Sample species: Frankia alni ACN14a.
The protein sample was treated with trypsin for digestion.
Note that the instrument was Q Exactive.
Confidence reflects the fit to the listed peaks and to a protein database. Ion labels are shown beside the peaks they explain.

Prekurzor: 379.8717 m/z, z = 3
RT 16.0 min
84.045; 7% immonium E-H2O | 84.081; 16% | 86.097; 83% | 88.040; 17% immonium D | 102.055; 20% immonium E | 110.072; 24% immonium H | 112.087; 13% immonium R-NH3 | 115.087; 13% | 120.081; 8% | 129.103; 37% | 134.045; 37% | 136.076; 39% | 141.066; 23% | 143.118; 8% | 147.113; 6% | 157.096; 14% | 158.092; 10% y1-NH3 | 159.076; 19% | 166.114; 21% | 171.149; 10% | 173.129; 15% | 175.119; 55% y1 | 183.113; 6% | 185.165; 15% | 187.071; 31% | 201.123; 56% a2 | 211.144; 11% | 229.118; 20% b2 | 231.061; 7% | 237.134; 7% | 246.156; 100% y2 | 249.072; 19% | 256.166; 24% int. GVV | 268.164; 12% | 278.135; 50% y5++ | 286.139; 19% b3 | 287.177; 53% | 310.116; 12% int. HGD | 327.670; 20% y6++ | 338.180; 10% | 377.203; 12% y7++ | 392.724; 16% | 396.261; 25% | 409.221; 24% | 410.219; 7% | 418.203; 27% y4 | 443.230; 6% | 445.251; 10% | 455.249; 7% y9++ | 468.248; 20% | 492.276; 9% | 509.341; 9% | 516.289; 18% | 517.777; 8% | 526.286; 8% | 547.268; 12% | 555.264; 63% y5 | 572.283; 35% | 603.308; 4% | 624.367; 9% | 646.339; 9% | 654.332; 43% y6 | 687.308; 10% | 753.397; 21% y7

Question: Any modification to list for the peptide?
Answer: None to report.

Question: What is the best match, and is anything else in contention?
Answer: VEGVVVHGDAR
Posterior probability: 99%

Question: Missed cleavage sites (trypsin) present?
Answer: Zero missed sites.